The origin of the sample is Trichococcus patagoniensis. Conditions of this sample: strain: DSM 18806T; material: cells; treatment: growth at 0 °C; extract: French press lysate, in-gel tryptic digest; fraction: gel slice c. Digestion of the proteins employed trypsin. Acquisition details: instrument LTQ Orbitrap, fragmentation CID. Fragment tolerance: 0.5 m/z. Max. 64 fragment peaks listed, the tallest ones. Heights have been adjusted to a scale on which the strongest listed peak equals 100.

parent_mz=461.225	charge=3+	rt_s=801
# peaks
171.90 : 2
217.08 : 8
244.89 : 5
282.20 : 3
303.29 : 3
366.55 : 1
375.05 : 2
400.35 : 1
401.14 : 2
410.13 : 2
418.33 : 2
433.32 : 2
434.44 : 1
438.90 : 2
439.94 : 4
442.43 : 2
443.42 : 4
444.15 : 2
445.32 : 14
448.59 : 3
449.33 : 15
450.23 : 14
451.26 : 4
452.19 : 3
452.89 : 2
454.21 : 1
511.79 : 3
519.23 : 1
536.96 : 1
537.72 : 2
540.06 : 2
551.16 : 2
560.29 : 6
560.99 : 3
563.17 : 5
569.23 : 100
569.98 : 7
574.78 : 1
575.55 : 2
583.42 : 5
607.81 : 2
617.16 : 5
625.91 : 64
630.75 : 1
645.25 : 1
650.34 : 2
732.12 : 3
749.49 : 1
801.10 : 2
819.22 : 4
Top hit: MIDRESSLM(ox)QR
Certainty: 99%
Modifications: oxidation on M9 | Theoretical neutral mass: 1380.6490 Da | Explained intensity: 61% | Bonds covered: 6 of 10 | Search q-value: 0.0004 | Protein: Nucleic acid-binding protein (C8U37_101108, A0A2T5IR17) | Protein's organism: Trichococcus patagoniensis | Residues whose order the peaks leave open: R4-S6, L8-M9, Q10-R11
Fragment ions:
- a2, 217.08
- b2, 244.89
- y4^2, 282.20
- y8^2, 511.79
- b9^2, 540.06
- y4, 563.17
- y9^2, 569.23
- y10^2, 625.91
- y5, 650.34
- b6, 732.12
- b7, 819.22